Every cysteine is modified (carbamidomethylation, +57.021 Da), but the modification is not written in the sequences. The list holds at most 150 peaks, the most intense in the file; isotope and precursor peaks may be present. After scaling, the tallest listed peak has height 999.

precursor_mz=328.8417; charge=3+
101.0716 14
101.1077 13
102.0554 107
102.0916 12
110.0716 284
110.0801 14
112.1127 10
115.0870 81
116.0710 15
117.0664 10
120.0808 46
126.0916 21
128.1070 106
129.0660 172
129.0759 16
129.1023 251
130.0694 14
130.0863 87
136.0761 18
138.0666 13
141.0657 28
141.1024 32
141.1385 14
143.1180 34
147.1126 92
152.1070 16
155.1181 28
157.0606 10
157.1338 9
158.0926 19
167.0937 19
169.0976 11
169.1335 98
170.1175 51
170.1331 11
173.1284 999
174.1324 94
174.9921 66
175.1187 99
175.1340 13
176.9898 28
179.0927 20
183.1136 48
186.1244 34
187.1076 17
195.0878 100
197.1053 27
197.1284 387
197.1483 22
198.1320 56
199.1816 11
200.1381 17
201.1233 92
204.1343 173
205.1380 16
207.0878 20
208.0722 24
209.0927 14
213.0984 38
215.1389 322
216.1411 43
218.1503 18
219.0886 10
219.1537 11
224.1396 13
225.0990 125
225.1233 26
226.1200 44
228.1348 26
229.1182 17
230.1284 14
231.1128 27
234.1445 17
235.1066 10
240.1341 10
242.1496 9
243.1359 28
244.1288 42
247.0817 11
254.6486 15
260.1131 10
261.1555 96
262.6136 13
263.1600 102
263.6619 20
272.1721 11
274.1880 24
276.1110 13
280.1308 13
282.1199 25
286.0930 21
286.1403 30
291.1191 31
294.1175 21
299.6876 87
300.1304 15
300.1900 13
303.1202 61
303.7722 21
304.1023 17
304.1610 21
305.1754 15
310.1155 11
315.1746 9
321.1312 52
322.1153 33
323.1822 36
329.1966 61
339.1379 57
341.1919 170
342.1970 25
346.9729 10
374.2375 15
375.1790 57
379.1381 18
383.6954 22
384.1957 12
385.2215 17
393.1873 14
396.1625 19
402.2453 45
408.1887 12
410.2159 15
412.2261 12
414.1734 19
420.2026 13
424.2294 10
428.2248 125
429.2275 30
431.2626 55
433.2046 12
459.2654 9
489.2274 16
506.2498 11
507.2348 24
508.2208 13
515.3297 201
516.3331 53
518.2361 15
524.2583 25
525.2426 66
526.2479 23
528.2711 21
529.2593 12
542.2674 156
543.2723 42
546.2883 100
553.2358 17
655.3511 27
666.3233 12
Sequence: SLEINSHGK
Probability correct: 0.99
Not ruled out: nothing close
Molecular formula: C41H69N13O15; Mass error: -0.3 ppm; Matched intensity: 43%; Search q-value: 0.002; Taxon: Drosophila melanogaster; Observed mass: 983.503 Da; Order not shown by the fragments: S1-L2
What each peak is: y1 = 147.11; y2 = 204.13; y3 = 341.19; y4 = 428.22; y5 = 542.27; y6 = 655.35; b2 = 201.12; y1-H2O = 129.10; y1-NH3 = 130.09; y2-H2O = 186.12; y2-NH3 = 187.11; y3-H2O = 323.18; y4-H2O = 410.22; y5-H2O = 524.26; y5-NH3 = 525.24; y7-H2O++ = 383.70; b2-H2O = 183.11; a2 = 173.13; internal SHG = 282.12; internal NSH-H2O = 321.13; internal NSH = 339.14; internal NSHG = 396.16; immonium K = 101.11; immonium E = 102.06; immonium H = 110.07; a2 13C = 174.13; a2 13C2 = 175.13; y2 13C = 205.14; y3 13C = 342.20; y7-H2O++ 13C = 384.20; y4 13C = 429.23; y5-NH3 13C = 526.25; y5 13C = 543.27

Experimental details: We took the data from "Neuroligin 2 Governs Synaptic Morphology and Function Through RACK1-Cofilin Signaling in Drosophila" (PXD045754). The sample material stems from Drosophila melanogaster. Enzyme used for proteolysis: trypsin. Which instrument and fragmentation? Q Exactive and HCD.